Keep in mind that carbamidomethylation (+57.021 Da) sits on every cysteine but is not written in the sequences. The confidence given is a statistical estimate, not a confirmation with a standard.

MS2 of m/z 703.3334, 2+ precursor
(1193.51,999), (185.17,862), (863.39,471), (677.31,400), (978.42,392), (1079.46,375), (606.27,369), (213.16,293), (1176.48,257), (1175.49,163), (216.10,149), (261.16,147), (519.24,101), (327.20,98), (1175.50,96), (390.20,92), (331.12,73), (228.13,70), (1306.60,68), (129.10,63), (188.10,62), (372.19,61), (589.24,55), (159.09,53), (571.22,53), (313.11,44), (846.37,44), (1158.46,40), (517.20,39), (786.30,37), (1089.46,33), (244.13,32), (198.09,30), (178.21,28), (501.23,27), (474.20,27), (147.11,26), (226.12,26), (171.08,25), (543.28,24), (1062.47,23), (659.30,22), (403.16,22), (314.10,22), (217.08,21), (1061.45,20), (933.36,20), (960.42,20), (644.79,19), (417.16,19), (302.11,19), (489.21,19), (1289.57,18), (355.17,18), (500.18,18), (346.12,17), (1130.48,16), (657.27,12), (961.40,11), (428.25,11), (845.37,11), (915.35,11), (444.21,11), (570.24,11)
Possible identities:
- VINTDWASEENK: 99%
Molecular formula: C60H92N16O23; Theoretical neutral mass: 1404.6521 Da; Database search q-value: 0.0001; Precursor neutral mass: 1404.652 Da
Annotated peaks:
(1193.51,999) (y10), (185.17,862) (a2), (863.39,471) (y7), (677.31,400) (y6), (978.42,392) (y8), (1079.46,375) (y9), (606.27,369) (y5), (213.16,293) (b2), (1176.48,257) (y10-17), (1175.49,163) (y10-18), (216.10,149) (internal NT), (261.16,147) (y2), (519.24,101) (y4), (327.20,98) (b3), (1175.50,96) (?), (390.20,92) (y3), (331.12,73) (internal NTD), (228.13,70) (internal IN), (1306.60,68) (y11), (129.10,63) (y1-18), (188.10,62) (internal NT-28), (372.19,61) (y3-18), (589.24,55) (y5-17), (159.09,53) (imm(W)), (571.22,53) (?), (313.11,44) (internal NTD-18), (846.37,44) (y7-17), (1158.46,40) (?), (517.20,39) (internal NTDW), (786.30,37) (?), (1089.46,33) (?), (244.13,32) (y2-17), (198.09,30) (internal NT-18), (178.21,28) (?), (501.23,27) (y4-18), (474.20,27) (?), (147.11,26) (y1), (226.12,26) (?), (171.08,25) (?), (543.28,24) (b5), (1062.47,23) (?), (659.30,22) (y6-18), (403.16,22) (internal TDW), (314.10,22) (?), (217.08,21) (internal TD), (1061.45,20) (y9-18), (933.36,20) (?), (960.42,20) (?), (644.79,19) (y11-18(2+)), (417.16,19) (internal ASEE), (302.11,19) (internal DW), (489.21,19) (?), (1289.57,18) (y11-17), (355.17,18) (?), (500.18,18) (?), (346.12,17) (internal SEE), (1130.48,16) (?), (657.27,12) (?), (961.40,11) (y8-17), (428.25,11) (b4), (845.37,11) (y7-18), (915.35,11) (?), (444.21,11) (internal INTD), (570.24,11) (?)

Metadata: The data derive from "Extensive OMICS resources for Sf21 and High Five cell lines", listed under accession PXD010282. Organisms in this study: Spodoptera frugiperda and Trichoplusia ni. Sample conditions: strain: High Five; material: cells; extract: tryptic peptides, high pH reversed-phase prefractionated; method: MaxQuant Andromeda peak list, HCD FTMS. Proteolysis was carried out with trypsin. These are deconvoluted peaks, so an ion of higher charge, the precursor included, can appear at its 1+ m/z.